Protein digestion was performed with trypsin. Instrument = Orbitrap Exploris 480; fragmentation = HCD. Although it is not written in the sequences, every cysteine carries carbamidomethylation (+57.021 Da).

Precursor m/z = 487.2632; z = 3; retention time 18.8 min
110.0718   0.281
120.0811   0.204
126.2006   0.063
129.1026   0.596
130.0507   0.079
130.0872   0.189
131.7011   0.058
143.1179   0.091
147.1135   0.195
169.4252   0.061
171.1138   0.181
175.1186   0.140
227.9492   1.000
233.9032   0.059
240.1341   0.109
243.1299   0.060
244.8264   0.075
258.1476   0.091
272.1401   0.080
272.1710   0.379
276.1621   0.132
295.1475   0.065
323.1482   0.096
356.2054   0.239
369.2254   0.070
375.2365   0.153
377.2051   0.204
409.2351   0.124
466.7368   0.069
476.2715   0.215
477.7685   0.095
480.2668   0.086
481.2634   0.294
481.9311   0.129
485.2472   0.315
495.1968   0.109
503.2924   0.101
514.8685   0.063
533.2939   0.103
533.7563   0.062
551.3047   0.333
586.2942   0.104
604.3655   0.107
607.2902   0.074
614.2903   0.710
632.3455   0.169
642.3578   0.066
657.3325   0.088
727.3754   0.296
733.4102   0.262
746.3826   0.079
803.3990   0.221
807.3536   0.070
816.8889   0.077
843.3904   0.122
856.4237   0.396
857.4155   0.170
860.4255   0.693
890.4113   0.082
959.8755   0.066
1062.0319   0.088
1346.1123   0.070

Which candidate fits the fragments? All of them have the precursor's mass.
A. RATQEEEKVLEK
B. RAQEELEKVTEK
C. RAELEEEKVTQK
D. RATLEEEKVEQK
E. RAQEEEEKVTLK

Answer: B
Series b and y, matched ions: 3 for A, 12 for B, 3 for C, 3 for D and 6 for E.

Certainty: 99%
Ion assignments: y1-18 = 129.1026 | y1-17 = 130.0872 | y1 = 147.1135 | b4^2 = 243.1299 | y2-18 = 258.1476 | b3 = 356.2054 | y3 = 377.2051 | y4 = 476.2715 | prec-18^3 = 481.2634 | b4 = 485.2472 | b9-18^2 = 533.2939 | a5 = 586.2942 | y5 = 604.3655 | b5 = 614.2903 | b11^2 = 657.3325 | b6 = 727.3754 | y6 = 733.4102 | b7 = 856.4237